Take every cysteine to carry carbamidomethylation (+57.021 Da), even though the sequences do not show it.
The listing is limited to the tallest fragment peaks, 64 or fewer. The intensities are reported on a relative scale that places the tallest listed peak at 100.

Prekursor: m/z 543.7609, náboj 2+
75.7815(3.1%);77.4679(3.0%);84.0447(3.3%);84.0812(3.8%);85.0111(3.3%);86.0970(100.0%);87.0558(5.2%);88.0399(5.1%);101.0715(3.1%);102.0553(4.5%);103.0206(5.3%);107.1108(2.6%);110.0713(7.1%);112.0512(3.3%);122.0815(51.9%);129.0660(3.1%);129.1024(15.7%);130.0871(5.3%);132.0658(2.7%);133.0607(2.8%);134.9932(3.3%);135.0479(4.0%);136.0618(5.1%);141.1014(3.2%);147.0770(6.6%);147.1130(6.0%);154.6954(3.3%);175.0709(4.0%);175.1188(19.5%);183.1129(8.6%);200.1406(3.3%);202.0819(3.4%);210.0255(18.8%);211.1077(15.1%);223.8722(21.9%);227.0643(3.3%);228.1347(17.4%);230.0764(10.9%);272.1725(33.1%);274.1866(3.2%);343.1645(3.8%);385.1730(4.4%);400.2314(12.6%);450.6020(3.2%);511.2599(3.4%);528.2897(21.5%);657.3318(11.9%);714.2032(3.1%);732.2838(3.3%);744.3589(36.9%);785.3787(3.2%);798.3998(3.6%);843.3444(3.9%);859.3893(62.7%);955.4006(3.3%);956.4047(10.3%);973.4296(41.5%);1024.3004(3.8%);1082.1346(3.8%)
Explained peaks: 84.0447 = immonium E-H2O, 86.0970 = immonium L/I, 87.0558 = immonium N, 88.0399 = immonium D, 101.0715 = immonium Q, 102.0553 = immonium E, 175.1188 = y1, 200.1406 = a2, 202.0819 = int(ND-CO), 211.1077 = b2-NH3, 228.1347 = b2, 230.0764 = int(ND), 272.1725 = y2, 343.1645 = b3, 400.2314 = y3, 511.2599 = y4-NH3, 528.2897 = y4, 657.3318 = y5, 744.3589 = y6, 859.3893 = y7, 956.4047 = y8-NH3, 973.4296 = y8
Proposed peptides:
1) INDSEQQPR | near certain
Modifications: none
Elemental formula: C43H71N15O18
Monoisotopic mass: 1085.5102 Da
Error: -2.7 ppm
Explained intensity: 64%
Bonds covered: 8 of 8
Taxon: Saccharomyces cerevisiae
Cleavage: one end was not made by the enzyme

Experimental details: Species listed for the study: Chlamydomonas reinhardtii and Saccharomyces cerevisiae. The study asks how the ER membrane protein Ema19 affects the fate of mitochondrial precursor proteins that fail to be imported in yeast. Sample details: material: cell lysate; medium: full medium with 2% glucose; extract: GFP-Trap co-immunoprecipitation, on-bead tryptic digest. Proteolysis was carried out with trypsin. Source instrument: Q Exactive HF. The peak lists were processed by MaxQuant, which moves fragments of known charge to their 1+ m/z.